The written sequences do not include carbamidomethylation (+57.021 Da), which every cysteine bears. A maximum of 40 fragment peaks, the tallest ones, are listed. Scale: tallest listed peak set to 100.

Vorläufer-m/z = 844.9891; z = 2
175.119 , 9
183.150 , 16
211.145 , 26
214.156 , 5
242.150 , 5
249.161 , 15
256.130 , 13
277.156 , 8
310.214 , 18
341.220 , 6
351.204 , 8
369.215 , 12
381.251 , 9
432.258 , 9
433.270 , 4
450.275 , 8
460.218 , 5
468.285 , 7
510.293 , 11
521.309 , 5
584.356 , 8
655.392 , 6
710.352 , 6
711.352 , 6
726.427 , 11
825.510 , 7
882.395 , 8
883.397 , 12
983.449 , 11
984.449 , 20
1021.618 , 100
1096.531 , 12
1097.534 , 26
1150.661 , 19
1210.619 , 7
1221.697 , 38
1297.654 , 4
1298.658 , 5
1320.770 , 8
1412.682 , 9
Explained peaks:
mz,ion
175.119,y(1)
183.150,int(PL-28)
211.145,int(PL)
242.150,int(VAA)
256.130,b(3)
310.214,int(PLV)
341.220,a(4)
351.204,b(4)-18
369.215,b(4)
381.251,int(APLV)
450.275,b(5)-18
468.285,b(5)
510.293,int(PLVAE)
521.309,b(6)-18
584.356,y(6)
655.392,y(7)
726.427,y(8)
1021.618,y(11)
1150.661,y(12)
1221.697,y(13)
1320.770,y(14)
Ranking:
1. SAPLVAEPVVAAPAVAAR	99%
Modifications: none
Theoretical neutral mass: 1687.9621 Da
Bonds covered: 9 of 17
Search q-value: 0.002
Protein: Putative cuticle protein (BmorCPR70, C0H6R2)
Residues: 18-35
Taxon: Bombyx mori
Precursor neutral mass: 1687.964 Da
Residues whose order the peaks leave open: S1-P3, P8-V10, P13-A17

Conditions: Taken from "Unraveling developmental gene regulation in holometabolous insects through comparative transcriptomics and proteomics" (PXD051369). organism=Bombyx mori. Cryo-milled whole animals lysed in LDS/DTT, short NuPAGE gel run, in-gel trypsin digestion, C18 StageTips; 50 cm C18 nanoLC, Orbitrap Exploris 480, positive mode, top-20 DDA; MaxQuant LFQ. Sample details: material: whole animal; time: pupa, day 3 post-pupation; stage: pupa. Cleavage enzyme: trypsin. Spectra were acquired by HCD fragmentation; the instrument was Orbitrap Exploris 480.